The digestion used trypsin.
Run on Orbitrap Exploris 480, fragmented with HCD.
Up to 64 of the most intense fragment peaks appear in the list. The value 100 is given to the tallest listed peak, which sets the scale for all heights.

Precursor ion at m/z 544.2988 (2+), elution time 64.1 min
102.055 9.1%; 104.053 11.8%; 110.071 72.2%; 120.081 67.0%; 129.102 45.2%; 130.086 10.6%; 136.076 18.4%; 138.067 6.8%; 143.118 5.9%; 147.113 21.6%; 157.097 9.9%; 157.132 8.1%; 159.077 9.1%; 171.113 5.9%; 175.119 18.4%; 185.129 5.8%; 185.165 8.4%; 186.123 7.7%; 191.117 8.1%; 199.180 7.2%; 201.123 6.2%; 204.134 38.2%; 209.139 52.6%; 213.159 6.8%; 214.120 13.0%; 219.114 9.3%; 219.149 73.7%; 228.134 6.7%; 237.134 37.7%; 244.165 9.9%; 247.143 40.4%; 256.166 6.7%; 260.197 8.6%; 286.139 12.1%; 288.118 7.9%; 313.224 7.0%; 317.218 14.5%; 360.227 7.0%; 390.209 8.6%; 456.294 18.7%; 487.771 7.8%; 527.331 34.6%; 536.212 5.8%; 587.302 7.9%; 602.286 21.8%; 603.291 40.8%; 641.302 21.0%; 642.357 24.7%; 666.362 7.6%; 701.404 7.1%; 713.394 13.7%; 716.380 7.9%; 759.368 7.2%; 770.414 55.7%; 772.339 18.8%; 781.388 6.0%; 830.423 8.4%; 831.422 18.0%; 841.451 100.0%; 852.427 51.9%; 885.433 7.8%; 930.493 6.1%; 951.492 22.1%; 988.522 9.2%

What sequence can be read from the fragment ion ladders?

The neutral mass is 1086.583 Da for the 2+ precursor at m/z 544.2988.

Stepping through the y ions from the C-terminus, beginning from water plus a proton (19.018):
y1 175.119: +156.101 = R
y ion 456.294: +281.175 = a gap, left open
y ion 527.331: +71.037 = A
y ion 642.357: +115.026 = D
y ion 713.394: +71.037 = A
y ion 770.414: +57.020 = G
y ion 841.451: +71.037 = A
y ion 988.522: +147.071 = F
MH+ - last y ion: 99.07 = V

These steps get as far as VFAGADA[281.175]R, leaving the gaps open.

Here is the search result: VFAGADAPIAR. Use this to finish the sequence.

PIA weighs 281.174, for the gap of 281.175.
Its calculated mass is 1086.582 Da, and the precursor gives 1086.583.

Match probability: 0.99
Interpreted peaks:
175.119: y1
456.294: y4
527.331: y5
642.357: y6
713.394: y7
770.414: y8
841.451: y9
988.522: y10
247.143: b2
219.149: a2
120.081: immonium F
Likely interfering peptide: HVADAFMLGK/2 at m/z 544.78, with y1 147.113, y2 204.134, b2 237.134, y3 317.218, b6 641.302, y6 666.362, b7 772.339, y7 781.388, y8 852.427, b8 885.433, y9 951.492